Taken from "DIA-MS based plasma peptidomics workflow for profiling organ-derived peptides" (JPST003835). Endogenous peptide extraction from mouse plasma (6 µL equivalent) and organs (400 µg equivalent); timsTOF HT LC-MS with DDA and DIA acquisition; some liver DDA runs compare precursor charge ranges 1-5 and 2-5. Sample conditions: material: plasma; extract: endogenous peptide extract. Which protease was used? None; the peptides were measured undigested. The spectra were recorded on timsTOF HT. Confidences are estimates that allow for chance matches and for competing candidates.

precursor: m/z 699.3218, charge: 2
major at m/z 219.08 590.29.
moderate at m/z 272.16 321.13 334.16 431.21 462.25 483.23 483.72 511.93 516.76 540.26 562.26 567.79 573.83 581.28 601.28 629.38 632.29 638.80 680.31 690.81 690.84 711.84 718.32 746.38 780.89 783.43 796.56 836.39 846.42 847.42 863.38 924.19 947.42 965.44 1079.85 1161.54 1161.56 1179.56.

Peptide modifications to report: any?
No, there is none to report.

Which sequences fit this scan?
FWKTDASELTPC - confident, 99%

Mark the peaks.
219.08	y2
562.26	y5
334.16	b2
462.25	b3
836.39	b7
965.44	b8
483.23	b8(2+)
1179.56	b10
590.29	b10(2+)
638.80	b11(2+)
947.42	b8-18
1161.56	b10-18
581.28	b10-18(2+)
690.81	p-17(2+)
431.21	internal SELT

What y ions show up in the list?
y2 and y5.

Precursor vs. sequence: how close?
The calculated m/z is 699.3239, so the error is -3.0 ppm.

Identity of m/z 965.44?
Peak at m/z 965.44, assigned b8: the first 8 residues (FWKTDASE), charge 1+.